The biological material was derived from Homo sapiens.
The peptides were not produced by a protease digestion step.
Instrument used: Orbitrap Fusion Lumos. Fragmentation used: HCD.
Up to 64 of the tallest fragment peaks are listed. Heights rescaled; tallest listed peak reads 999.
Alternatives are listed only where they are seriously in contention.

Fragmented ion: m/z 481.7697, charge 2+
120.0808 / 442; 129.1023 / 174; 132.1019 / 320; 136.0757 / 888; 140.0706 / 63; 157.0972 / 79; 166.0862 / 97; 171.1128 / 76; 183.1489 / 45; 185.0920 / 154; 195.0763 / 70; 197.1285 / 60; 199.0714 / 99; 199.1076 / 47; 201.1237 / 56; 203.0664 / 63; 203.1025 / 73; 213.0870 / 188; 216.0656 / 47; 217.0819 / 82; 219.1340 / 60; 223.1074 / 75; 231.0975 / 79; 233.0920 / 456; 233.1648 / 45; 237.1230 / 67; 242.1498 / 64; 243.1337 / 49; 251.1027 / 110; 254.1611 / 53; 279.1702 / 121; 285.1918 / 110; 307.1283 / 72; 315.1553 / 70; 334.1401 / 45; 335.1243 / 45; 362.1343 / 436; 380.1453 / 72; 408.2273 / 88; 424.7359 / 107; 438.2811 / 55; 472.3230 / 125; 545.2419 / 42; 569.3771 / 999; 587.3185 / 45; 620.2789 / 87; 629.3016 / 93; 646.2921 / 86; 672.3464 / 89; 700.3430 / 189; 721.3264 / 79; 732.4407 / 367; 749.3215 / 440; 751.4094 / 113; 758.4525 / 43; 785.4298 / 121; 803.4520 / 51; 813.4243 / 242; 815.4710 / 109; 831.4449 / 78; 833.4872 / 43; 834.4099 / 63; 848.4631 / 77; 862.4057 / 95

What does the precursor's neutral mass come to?
961.525 Da, calculated as (m/z − 1.00728) × 2.

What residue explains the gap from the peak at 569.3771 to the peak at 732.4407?
Spacing 163.0636 -> tyrosine (Y), residue mass 163.0633.

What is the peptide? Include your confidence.
ETYPRALL
Confidence in the match: 0.99

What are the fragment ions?
132.1019 y1, 472.3230 y4, 569.3771 y5, 285.1918 y5(2+), 732.4407 y6, 833.4872 y7, 231.0975 b2, 815.4710 y7-H2O, 213.0870 b2-H2O, 629.3016 b5-H2O, 315.1553 b5-H2O(2+), 700.3430 b6-H2O, 813.4243 b7-H2O, 203.1025 a2, 254.1611 int(PR), 438.2811 int(PRAL), 136.0757 Imm-Y

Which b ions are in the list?
b2.

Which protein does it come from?
Protein sel-1 homolog 1 (SEL1L, Q9UBV2), residues 609 to 616.

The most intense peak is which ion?
Peak m/z 569.3771 -> y5: the last 5 residues (PRALL), charge 1+.